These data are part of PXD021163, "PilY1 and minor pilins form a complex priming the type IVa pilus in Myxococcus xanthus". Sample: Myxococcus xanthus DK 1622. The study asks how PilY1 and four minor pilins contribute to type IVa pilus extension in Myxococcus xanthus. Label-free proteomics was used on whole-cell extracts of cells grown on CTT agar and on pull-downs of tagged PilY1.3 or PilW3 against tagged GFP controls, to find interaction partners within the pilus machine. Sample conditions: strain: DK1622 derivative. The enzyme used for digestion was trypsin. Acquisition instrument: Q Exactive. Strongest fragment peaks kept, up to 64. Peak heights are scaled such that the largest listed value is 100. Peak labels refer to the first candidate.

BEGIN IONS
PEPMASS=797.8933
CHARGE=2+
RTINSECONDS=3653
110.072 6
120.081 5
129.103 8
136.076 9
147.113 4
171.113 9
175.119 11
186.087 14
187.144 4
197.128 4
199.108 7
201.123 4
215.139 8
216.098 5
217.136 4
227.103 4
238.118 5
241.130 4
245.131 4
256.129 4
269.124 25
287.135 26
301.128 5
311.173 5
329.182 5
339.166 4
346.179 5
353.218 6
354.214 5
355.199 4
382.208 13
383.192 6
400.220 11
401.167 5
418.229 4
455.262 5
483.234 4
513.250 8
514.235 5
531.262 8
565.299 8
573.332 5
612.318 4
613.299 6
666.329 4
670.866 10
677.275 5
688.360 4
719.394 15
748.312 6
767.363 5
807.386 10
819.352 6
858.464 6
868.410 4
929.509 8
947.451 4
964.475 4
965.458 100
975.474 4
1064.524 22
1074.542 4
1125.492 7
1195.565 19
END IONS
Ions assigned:
- 147.113: y1 +K
- 418.229: y4 +EAA
- 565.299: y5 +F
- 767.363: y7 +SN[Deamidated]
- 868.410: y8 +T
- 965.458: y9 +P
- 483.234: y9^2+
- 1064.524: y10 +V
- 1195.565: y11 +M
- 186.087: b2 +AN
- 287.135: b3 +T
- 400.220: b4 +L
- 531.262: b5 +M
- 129.103: y1-18
- 201.123: y2-17
- 947.451: y9-18
- 269.124: b3-18
- 382.208: b4-18
- 383.192: b4-17
- 513.250: b5-18
- 514.235: b5-17
- 612.318: b6-18
- 613.299: b6-17
- 171.113: int(PT-28)
- 187.144: int(TL-28)
- 197.128: int(VP)
- 199.108: int(PT)
- 215.139: int(TL)
- 216.098: int(NT)
- 217.136: int(LM-28)
- 245.131: int(LM)
- 311.173: int(NTL-18)
- 329.182: int(NTL)
- 346.179: int(TLM)
- 401.167: int(PTSN[Deamidated])
- 677.275: int(PTSN[Deamidated]FE)
- 120.081: imm. F
Candidate peptides:
#1 ANTLMVPTSN[Deamidated]FEAAK (fairly high, 95%)
Calculated monoisotopic mass: 1593.7709 Da
Bonds covered: 10 of 14
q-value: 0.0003
From protein: Matrix-associated zinc metalloprotease FibA (fibA, Q1CZD2)
Taxon: Myxococcus xanthus
Precursor neutral mass: 1593.772 Da
Order not fixed by the main ion series: A1-N2, S9-N10, E12-A14